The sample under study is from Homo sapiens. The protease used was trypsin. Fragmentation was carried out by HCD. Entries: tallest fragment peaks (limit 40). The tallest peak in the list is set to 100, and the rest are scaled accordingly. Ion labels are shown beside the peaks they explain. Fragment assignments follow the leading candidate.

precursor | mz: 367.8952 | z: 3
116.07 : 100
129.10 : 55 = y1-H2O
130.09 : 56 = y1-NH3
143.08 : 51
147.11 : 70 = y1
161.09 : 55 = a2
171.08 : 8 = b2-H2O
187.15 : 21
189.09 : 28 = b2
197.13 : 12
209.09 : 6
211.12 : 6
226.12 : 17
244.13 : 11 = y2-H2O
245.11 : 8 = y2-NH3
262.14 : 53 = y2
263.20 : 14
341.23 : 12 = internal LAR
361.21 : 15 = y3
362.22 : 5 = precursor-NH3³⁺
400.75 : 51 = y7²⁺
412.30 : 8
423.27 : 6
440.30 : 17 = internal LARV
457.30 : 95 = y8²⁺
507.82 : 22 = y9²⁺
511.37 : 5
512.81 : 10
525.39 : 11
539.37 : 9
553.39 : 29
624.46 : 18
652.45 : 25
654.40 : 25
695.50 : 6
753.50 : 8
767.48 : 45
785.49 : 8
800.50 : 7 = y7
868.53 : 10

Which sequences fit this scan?
STLARVIVDK
Probability correct: 99%
Next best: n/a

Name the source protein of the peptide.
2',3'-cyclic-nucleotide 3'-phosphodiesterase (CNP, P09543), residues 64 to 73.

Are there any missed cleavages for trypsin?
missed=1; after R5.